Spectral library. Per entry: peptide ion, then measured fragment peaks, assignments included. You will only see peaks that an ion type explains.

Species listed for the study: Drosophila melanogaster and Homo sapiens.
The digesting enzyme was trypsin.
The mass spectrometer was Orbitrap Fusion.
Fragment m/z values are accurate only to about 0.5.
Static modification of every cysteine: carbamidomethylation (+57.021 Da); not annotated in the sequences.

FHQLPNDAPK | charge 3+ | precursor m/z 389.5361
129.11	999	y1-H2O
147.09	312	y1
226.15	200	y2-H2O
244.16	489	y2
257.11	85	a2
285.16	444	b2
315.17	98	y3
395.18	60	b3-H2O
413.14	472	b3
414.16	110	b3 M+1
430.22	81	y4
509.18	73	b4-NH3
526.20	154	b4 or y5-H2O
544.16	76	y5
641.22	59	y6
Confidence in the match: 99%

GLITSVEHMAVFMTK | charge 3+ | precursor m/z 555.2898
120.07	617	immonium F
129.13	172	y1-H2O
130.11	270	y1-NH3
143.13	893	a2
147.14	147	y1
171.09	299	b2
248.17	222	y2
284.19	146	b3
361.16	999	y3-H2O
379.12	123	y3
385.21	90	b4
482.76	271	y8 2+
526.24	210	y4
596.84	180	y10 2+
625.31	69	y5
640.40	455	y11 2+
690.85	807	y12 2+
696.28	203	y6
697.22	52	y6 M+1
747.42	384	y13 2+
827.33	237	y7
828.38	81	y7 M+1
964.36	227	y8
965.31	84	y8 M+1
Confidence in the match: 99%

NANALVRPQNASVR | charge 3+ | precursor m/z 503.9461
157.15	118	y1-H2O
158.07	341	a2
175.16	226	y1
186.10	199	b2
300.15	52	b3
371.20	59	b4
464.33	178	y8 2+
498.24	91	p-H2O 3+
513.72	308	y9 2+
546.26	51	y5
570.41	484	y10 2+
605.97	607	y11 2+
662.93	999	y12 2+
771.31	130	y7
772.31	72	y7 M+1
Confidence in the match: 99%

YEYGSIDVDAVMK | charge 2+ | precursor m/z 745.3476
147.11	94	y1
265.13	999	a2
275.10	34	b2-H2O
278.16	158	y2
293.12	830	b2
377.20	91	y3
438.12	29	b3-H2O
448.20	155	y4
449.07	45	y4 M+1
456.16	54	b3
513.22	29	b4
563.22	148	y5
564.17	35	y5 M+1
582.21	38	b5-H2O
600.18	28	b5
662.27	171	y6
663.29	54	y6 M+1
695.28	27	b6-H2O
777.30	403	y7
778.27	120	y7 M+1
890.37	214	y8
891.36	95	y8 M+1
977.39	197	y9
978.40	79	y9 M+1
1034.42	451	y10
1035.37	204	y10 M+1
1197.44	403	y11
1198.44	215	y11 M+1
Confidence in the match: 99%

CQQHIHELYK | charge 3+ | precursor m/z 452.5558
129.08	999	y1-H2O
133.12	334	a1
136.05	597	immonium Y
147.13	477	y1
272.09	145	b2-NH3
289.15	189	b2
310.17	246	y2
417.10	97	b3
423.21	204	y3
446.62	308	p-H2O 3+
467.25	320	b7 2+
470.29	188	y7 2+
552.26	153	y4
554.17	198	b4
689.31	113	y5
Confidence in the match: 99%